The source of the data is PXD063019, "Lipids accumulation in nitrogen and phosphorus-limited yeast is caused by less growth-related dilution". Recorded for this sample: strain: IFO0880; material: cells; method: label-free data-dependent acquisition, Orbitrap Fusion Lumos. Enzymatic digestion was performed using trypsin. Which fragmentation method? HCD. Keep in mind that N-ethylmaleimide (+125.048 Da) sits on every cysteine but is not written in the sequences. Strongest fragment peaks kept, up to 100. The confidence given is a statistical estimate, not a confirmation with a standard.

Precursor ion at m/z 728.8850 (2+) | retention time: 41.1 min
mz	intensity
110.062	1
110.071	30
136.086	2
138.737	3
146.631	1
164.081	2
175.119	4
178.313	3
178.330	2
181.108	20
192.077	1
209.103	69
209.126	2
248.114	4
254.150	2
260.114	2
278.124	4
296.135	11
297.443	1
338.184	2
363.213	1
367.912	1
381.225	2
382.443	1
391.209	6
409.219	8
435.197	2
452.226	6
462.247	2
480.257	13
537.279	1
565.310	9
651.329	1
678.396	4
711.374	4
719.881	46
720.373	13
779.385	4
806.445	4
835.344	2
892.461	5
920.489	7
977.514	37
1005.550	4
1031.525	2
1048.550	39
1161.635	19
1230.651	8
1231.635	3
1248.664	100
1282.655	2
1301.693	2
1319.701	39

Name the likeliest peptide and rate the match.
- HASLAGNQIINYR (almost certain)

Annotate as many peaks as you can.
110.071	imm H
175.119	y1
181.108	a2
209.103	b2
278.124	b3-H2O
296.135	b3
338.184	y2
381.225	a4
391.209	b4-H2O
409.219	b4
435.197	y3-NH3
452.226	y3
462.247	b5-H2O
480.257	b5
537.279	b6
565.310	y4
651.329	b7
678.396	y5
719.881	precursor-H2O^2
720.373	precursor-NH3^2
779.385	b8
806.445	y6
892.461	b9
920.489	y7
977.514	y8
1005.550	b10
1031.525	y9-NH3
1048.550	y9
1161.635	y10
1230.651	y11-H2O
1231.635	y11-NH3
1248.664	y11
1282.655	b12
1301.693	y12-H2O
1319.701	y12

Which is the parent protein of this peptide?
Clathrin heavy chain (FGENESH: predicted gene_5.177, A0A0K3CHW1, Rhodotorula toruloides), residues 153 to 165 (other genes whose proteins hold it: 2).